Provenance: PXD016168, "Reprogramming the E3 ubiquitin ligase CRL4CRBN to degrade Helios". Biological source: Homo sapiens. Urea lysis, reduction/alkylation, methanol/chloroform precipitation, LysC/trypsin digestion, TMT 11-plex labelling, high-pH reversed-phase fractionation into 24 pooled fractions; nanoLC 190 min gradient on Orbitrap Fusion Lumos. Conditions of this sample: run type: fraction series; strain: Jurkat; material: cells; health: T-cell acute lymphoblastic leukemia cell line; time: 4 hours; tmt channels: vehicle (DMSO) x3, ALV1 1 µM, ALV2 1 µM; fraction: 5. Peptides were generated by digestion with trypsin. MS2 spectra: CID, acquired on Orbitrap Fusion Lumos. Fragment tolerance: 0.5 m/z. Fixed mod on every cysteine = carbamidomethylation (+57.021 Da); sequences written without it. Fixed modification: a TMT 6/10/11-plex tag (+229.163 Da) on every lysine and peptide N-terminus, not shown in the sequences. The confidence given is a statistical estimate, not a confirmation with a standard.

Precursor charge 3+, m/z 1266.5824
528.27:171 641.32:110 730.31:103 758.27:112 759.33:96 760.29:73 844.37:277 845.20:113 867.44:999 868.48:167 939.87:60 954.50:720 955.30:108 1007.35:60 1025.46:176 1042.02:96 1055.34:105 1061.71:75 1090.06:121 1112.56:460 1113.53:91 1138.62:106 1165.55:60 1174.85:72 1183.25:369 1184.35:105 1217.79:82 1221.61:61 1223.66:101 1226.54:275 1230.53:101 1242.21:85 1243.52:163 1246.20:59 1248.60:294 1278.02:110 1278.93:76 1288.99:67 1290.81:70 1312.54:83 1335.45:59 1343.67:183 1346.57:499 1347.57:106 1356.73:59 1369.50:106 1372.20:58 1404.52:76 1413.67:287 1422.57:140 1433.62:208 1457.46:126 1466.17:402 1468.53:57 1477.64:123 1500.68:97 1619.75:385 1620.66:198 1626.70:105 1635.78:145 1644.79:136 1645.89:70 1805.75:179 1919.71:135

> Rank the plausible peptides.
1. GAEQDNPNQYSWGENYAGSSGLMSASPELGPAQR: very strong, 99%

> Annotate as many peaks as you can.
867.44 y8; 954.50 y9; 1346.57 b10; 1112.56 y11; 1466.17 b26^2; 1619.75 b12; 1183.25 y23^2; 1413.67 y14; 844.37 b6; 1226.54 y24^2 or y12-NH3; 1433.62 b11; 1620.66 b12 iso1; 1343.67 b23^2; 1805.75 b14; 1025.46 y10; 528.27 y5; 868.48 y8 iso1; 1243.52 y12; 1635.78 b29^2; 1422.57 b25^2; 1644.79 y17; 1919.71 b15; 1477.64 y28^2; 1090.06 y22^2; 845.20 b6 iso1; 1278.02 b22^2; 641.32 y6; 1347.57 b10 iso1; 1055.34 b8; 1626.70 b29-H2O^2 or y17-H2O; 730.31 b5; 1500.68 y15; 1042.02 b16^2; 1113.53 y11 iso1; 1061.71 y21^2; 1645.89 y17 iso1; 1221.61 b21^2; 1007.35 y10-H2O; 939.87 y19^2; 1165.55 b9-H2O; 1356.73 y13; 1372.20 y26^2

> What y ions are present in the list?
y5, y6, y8, y9, y10, y11, y12, y13, y14, y15, y17, y19, y21, y22, y23, y26 and y28.

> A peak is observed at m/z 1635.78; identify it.
Assignment for m/z 1635.78: b29^2, i.e. the first 29 residues (GAEQDNPNQYSWGENYAGSSGLMSASPEL), charge 2+.

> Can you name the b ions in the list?
b5, b6, b8, b10, b11, b12, b14, b15, b16, b21, b22, b23, b25, b26 and b29.